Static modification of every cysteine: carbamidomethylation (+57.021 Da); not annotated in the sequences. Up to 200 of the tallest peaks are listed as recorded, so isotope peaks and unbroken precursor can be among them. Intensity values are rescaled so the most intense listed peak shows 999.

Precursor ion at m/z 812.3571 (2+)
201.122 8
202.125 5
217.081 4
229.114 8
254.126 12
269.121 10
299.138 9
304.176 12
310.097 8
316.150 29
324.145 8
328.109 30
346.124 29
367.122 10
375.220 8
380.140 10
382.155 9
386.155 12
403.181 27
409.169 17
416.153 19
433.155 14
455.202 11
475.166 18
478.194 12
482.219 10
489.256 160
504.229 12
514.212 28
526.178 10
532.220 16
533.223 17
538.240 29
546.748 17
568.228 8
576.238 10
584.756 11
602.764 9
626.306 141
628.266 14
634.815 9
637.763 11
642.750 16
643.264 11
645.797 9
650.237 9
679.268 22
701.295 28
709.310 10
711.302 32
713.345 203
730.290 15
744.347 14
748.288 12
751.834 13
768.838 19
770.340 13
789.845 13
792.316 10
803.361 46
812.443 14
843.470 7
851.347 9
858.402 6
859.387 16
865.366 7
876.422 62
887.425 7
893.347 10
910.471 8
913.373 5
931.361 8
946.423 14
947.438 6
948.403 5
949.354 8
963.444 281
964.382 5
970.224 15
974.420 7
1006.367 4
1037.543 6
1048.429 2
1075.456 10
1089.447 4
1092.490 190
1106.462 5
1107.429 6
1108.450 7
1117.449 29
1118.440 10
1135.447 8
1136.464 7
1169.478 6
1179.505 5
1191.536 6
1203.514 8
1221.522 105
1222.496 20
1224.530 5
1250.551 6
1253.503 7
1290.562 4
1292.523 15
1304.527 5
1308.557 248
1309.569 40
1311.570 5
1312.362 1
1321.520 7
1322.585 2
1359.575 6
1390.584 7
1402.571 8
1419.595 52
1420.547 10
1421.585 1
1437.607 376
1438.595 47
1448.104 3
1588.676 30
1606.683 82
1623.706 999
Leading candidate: SVESEESYSHWQR (confidence 0.99)
Formula: C69H98N20O26; Share of listed intensity explained: 79%; From protein: Sulfite oxidase, mitochondrial (Suox, Q8R086); Species: Mus musculus; Cleavage: one end was not made by the enzyme; Order taken from the database: Q12-R13
Ion assignments:
| m/z | ion |
|---|---|
| 217.081 | internal ES |
| 316.150 | b3 |
| 324.145 | internal HW |
| 346.124 | internal ESE |
| 403.181 | b4 |
| 433.155 | internal SEES |
| 475.166 | internal ESEE |
| 482.219 | y7++ |
| 489.256 | y3 |
| 504.229 | a5 |
| 514.212 | b5-H2O |
| 532.220 | b5 |
| 538.240 | y8-NH3++ |
| 546.748 | y8++ |
| 568.228 | b10++ |
| 602.764 | y9-NH3++ |
| 626.306 | y4 |
| 643.264 | b6-H2O |
| 713.345 | y5 |
| 730.290 | b7-H2O |
| 748.288 | b7 |
| 768.838 | y12++ |
| 803.361 | p-H2O++ |
| 858.402 | y6-H2O |
| 859.387 | y6-NH3 |
| 876.422 | y6 |
| 893.347 | b8-H2O |
| 946.423 | y7-NH3 |
| 963.444 | y7 |
| 1075.456 | y8-NH3 |
| 1092.490 | y8 |
| 1117.449 | b10-H2O |
| 1135.447 | b10 |
| 1203.514 | y9-H2O |
| 1221.522 | y9 |
| 1290.562 | y10-H2O |
| 1308.557 | y10 |
| 1309.569 | y10 isotope |
| 1321.520 | b11 |
| 1419.595 | y11-H2O |
| 1420.547 | y11-NH3 |
| 1437.607 | y11 |
| 1623.706 | p |

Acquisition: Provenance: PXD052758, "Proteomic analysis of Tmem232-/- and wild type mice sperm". Material from Mus musculus was analysed. Recorded for this sample: material: sperm from caudal epididymis; time: 8 weeks old; multiplexed genotypes: Tmem232 knockout and wild type. The peptides come from proteins digested with trypsin. The instrument in this experiment was timsTOF Pro. Processing: isotope clusters collapsed and converted to charge 1; other peaks left as measured.